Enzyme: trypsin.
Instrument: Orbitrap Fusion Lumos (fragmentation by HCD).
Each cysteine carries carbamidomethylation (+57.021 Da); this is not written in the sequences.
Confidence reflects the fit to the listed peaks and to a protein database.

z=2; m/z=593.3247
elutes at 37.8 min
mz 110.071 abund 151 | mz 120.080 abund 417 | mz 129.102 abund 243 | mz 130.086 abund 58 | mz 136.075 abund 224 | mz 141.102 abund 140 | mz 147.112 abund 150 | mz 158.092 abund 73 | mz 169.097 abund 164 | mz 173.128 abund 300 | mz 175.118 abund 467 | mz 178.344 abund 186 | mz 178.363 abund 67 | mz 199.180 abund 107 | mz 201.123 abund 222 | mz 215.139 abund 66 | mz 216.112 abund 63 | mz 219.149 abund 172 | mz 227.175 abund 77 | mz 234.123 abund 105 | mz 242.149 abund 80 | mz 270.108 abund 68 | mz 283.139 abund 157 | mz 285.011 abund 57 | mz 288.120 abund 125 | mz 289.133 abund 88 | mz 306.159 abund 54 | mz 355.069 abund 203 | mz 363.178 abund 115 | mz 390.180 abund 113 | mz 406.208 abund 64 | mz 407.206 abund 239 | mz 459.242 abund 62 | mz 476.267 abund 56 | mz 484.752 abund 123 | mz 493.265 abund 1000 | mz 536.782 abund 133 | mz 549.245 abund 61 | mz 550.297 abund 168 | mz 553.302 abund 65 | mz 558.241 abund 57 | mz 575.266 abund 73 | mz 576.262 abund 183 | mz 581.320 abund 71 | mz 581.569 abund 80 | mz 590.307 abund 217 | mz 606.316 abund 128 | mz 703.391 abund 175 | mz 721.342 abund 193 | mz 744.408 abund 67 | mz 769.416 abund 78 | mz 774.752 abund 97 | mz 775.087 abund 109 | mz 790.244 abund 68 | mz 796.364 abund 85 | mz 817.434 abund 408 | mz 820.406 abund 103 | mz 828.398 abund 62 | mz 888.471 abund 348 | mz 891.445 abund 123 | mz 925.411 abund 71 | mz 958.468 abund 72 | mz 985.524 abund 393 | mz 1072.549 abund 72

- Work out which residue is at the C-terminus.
  Arginine (R)

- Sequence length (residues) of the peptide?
  Length: 11 residues.

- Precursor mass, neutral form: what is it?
  (m/z − 1.00728) × 2 = 1184.635 Da.

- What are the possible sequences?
  #1 ISPANLNLGMR (confidence 0.99)

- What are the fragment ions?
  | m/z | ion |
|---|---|
| 141.102 | PA-CO internal |
| 158.092 | y1-NH3 |
| 169.097 | PA internal |
| 173.128 | a2 |
| 175.118 | y1 |
| 201.123 | b2 |
| 283.139 | PAN internal |
| 289.133 | y2-NH3 |
| 306.159 | y2 |
| 363.178 | y3 |
| 459.242 | y4-NH3 |
| 476.267 | y4 |
| 484.752 | y9-NH3 2+ |
| 493.265 | y9 2+ |
| 536.782 | y10 2+ |
| 590.307 | y5 |
| 703.391 | y6 |
| 817.434 | y7 |
| 888.471 | y8 |
| 985.524 | y9 |
| 1072.549 | y10 |
Apparently also in the isolation window: CNNDNGDVAVDFFHR [z=3] - y4 606.316, y5 721.342, b7 790.244, y6 820.406, y7 891.445